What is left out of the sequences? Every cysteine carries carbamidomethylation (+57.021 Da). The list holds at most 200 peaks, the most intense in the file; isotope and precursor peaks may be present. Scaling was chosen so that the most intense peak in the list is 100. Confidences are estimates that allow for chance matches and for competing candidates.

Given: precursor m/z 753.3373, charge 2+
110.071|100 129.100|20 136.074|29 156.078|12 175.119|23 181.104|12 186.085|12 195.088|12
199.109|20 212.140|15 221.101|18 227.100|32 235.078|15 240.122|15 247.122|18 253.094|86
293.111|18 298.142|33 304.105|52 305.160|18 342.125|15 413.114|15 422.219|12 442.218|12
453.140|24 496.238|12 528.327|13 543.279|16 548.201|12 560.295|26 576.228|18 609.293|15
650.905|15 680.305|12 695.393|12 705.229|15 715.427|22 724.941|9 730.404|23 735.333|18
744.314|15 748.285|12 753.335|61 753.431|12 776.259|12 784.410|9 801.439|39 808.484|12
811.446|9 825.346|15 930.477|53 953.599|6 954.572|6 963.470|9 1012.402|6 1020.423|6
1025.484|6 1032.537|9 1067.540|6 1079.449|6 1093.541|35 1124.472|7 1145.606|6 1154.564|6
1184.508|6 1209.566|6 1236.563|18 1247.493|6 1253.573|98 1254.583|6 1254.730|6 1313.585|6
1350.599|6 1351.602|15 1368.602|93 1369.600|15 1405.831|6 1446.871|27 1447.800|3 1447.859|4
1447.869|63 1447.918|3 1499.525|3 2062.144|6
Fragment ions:
110.071	Imm-H
136.074	Imm-Y
175.119	y1
253.094	b2
293.111	internal YE
305.160	y2-NH3
442.218	y3-NH3
560.295	y4
705.229	b5
730.404	y6
753.335	precursor(2+)
776.259	b6
784.410	y7-NH3
801.439	y7
930.477	y8
1093.541	y9
1253.573	y10
1254.583	y10 isotope
1350.599	y11-H2O
1368.602	y11
1369.600	y11 isotope
Plausible peptides:
1) HDCYEAAVTHFR (prob. 90%)
Molecular formula: C65H92N20O20S; Error: +5.5 ppm; Explained intensity: 48%; Cleavages seen: 8 of 11; Protein match: Legumain (LGMN, G1SPJ6); Residues: 378-389; Taxon: Oryctolagus cuniculus; Observed mass: 1504.660 Da; Residues the ladder does not order: A7-V8, T9-F11

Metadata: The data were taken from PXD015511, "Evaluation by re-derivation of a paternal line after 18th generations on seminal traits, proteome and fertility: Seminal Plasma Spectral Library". The material is from Oryctolagus cuniculus. Sample conditions: strain: paternal line R; material: seminal plasma; extract: 1D SDS-PAGE gel slices, in-gel trypsin digest. Enzymatic digestion was performed using trypsin. These spectra were measured on TripleTOF 5600.